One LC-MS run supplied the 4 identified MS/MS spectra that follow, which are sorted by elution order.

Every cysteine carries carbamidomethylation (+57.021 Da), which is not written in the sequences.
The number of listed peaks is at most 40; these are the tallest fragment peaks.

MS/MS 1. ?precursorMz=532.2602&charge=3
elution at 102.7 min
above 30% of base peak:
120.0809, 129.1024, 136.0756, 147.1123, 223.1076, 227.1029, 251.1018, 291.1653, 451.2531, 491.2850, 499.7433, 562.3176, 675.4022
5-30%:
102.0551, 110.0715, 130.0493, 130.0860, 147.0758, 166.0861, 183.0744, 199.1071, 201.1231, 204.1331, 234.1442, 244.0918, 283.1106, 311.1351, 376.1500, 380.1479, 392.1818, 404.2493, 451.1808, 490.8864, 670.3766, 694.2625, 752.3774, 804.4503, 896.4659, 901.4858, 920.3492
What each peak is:
ion	m/z
y1	147.11
y2	204.13
y3	291.17
y4	404.25
y5	491.29
y6	562.32
y7	675.40
y8	804.45
y9	901.49
y9(2+)	451.25
b2	251.10
b3	380.15
b4	451.18
b6	694.26
b8	920.35
y1-18	129.10
y1-17	130.09
a2	223.11
int(PE-28)	199.11
int(SL)	201.12
int(PE)	227.10
int(QD)	244.09
imm. E	102.06
imm. Y	136.08
Candidates, best first:
1. SYEAQDPEIASLSGK - 99%

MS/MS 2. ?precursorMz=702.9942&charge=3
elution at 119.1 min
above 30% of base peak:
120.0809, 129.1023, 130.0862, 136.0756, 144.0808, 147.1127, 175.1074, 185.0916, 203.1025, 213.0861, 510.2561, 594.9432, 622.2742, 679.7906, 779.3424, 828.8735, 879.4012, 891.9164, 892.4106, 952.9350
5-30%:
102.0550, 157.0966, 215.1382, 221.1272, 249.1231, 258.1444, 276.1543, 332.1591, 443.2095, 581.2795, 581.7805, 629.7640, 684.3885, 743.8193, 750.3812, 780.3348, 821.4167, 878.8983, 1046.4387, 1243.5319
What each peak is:
ion	m/z
y1	147.11
y2	276.15
y4	510.26
y10(2+)	622.27
y11(2+)	679.79
y12(2+)	743.82
y13(2+)	779.34
y14(2+)	828.87
y15(2+)	879.40
y16(2+)	952.94
b2	203.10
y1-18	129.10
y1-17	130.09
y2-18	258.14
b2-18	185.09
b3-18	332.16
a2	175.11
int(TF-28)	221.13
int(TF)	249.12
imm. E	102.06
imm. F	120.08
imm. Y	136.08
Candidates, best first:
1. TTFTVAQN[Deamidated]ERFDADYAEK - 95%

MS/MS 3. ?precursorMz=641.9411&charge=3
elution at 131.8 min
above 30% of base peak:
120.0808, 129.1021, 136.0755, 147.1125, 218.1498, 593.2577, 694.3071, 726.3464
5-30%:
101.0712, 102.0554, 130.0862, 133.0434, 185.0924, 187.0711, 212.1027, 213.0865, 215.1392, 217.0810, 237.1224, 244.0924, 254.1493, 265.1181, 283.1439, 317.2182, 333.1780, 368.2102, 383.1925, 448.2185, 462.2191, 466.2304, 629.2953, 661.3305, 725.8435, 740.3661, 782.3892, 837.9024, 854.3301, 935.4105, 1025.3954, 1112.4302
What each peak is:
ion	m/z
y1	147.11
y2	218.15
y3	333.18
y4	462.22
y5	593.26
y6	694.31
y7	854.33
y9	1025.40
y10	1112.43
b2	187.07
y1-18	129.10
y1-17	130.09
b4-18	383.19
a1	102.06
int(IT)	215.14
int(TY-28)	237.12
int(TY)	265.12
imm. F	120.08
imm. C(cam)	133.04
imm. Y	136.08
Candidates, best first:
1. EGITTYFSGNCTMEDAK - 99%

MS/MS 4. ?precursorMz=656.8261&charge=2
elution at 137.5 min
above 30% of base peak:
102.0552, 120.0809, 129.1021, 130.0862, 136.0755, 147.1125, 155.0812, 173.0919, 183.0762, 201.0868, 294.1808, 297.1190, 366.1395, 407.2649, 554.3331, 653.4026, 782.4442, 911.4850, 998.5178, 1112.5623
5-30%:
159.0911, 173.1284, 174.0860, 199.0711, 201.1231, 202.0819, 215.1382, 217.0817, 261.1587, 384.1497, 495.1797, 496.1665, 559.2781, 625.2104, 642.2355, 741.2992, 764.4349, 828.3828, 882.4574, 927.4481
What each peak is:
ion	m/z
y1	147.11
y2	294.18
y3	407.26
y4	554.33
y5	653.40
y6	782.44
y7	911.49
y8	998.52
y9	1112.56
b2	201.09
y1-18	129.10
y1-17	130.09
y6-18	764.43
b2-18	183.08
b3-18	297.12
b4-18	384.15
b6-18	642.24
b7-18	741.30
a1	102.06
a2	173.09
int(NS-28)	174.09
int(SE-18)	199.07
int(NS)	202.08
int(SE)	217.08
int(FL)	261.16
imm. F	120.08
Candidates, best first:
1. EANSEEVFLFK - 99%

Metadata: The sample was taken from Homo sapiens. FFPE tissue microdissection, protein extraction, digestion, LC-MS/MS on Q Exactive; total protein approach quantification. The protein sample was treated with trypsin for digestion. The experiment used HCD for fragmentation.